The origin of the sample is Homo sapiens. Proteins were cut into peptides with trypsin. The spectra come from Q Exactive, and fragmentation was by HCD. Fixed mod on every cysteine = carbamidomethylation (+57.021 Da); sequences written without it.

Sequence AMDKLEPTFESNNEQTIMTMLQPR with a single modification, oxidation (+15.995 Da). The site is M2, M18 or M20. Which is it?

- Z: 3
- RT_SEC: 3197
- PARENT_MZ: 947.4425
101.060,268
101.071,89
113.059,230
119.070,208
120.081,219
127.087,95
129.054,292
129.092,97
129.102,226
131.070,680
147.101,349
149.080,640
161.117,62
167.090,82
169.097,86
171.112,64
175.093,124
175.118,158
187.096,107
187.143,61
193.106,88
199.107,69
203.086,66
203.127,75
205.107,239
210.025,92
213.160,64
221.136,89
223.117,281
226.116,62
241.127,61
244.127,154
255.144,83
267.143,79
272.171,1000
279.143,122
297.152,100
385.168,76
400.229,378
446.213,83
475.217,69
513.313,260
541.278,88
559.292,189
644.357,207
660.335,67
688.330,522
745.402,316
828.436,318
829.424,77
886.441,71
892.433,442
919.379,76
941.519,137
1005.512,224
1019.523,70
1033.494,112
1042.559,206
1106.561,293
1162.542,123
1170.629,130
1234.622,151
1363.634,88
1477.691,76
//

The modified residue is M18: AMDKLEPTFESNNEQTIM[Oxidation]TMLQPR. y5 at 644.357 and y6 at 745.402 can be matched with the modification on M18, but not with it on M20. Looking at b6 at 688.330, y7 at 892.433 and y9 at 1106.561, the match is with M18, not with M2.

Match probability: 0.99
Identified fragments: {"y1": 175.118, "y2": 272.171, "y3": 400.229, "y4": 513.313, "y5": 644.357, "y6": 745.402, "y7": 892.433, "y8": 1005.512, "y9": 1106.561, "y10": 1234.622, "b2": 203.086, "b4": 446.213, "b5": 559.292, "b6": 688.330, "b8": 886.441, "b9": 1033.494, "b10": 1162.542, "b12": 1363.634, "b13": 1477.691, "y2-NH3": 255.144, "y7-CH4SO": 828.436, "y8-CH4SO": 941.519, "y10-CH4SO": 1170.629, "b5-H2O": 541.278, "a2": 175.093, "a6": 660.335, "internal PT-CO": 171.112, "internal PT": 199.107, "internal QP": 226.116, "internal DK": 244.127, "internal EPTF": 475.217, "immonium Q": 101.071, "immonium F": 120.081}